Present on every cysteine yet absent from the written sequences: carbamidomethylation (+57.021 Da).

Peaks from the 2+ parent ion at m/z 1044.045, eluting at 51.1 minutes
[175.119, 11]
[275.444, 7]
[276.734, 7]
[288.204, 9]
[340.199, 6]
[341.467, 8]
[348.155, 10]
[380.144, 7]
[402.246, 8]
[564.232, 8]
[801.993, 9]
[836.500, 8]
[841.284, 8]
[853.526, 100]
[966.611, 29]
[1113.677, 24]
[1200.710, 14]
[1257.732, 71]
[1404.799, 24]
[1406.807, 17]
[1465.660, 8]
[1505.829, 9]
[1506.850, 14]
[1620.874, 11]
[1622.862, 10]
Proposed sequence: TTYTDTFGSFLPIIQNLR
Confidence: 99%
Competing matches: none in contention
Mods: none
Formula: C96H147N23O29
Calculated monoisotopic mass: 2086.0735 Da
Bond coverage: 10 of 17
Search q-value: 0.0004
Protein match: Chitinase ChiA (chiA, A5FB63)
Residues: 1323-1340
Species: Flavobacterium johnsoniae
Peak assignments: y7 = 853.526 | y11 = 1257.732 | y8 = 966.611 | y12 = 1404.799 | y9 = 1113.677 | y10 = 1200.710 | y1 = 175.119 | y14 = 1620.874 | b3-H2O = 348.155 | y2 = 288.204 | y7-NH3 = 836.500 | b5-H2O = 564.232 | y3 = 402.246 | internal-YTD = 380.144

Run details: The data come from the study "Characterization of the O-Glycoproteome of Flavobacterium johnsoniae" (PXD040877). Source species: Flavobacterium johnsoniae UW101. Conditions of this sample: strain: UW101; extract: SDS-PAGE gel bands, trypsin digest. Proteins were subjected to digestion with trypsin. The measurements were made on Orbitrap Fusion Lumos.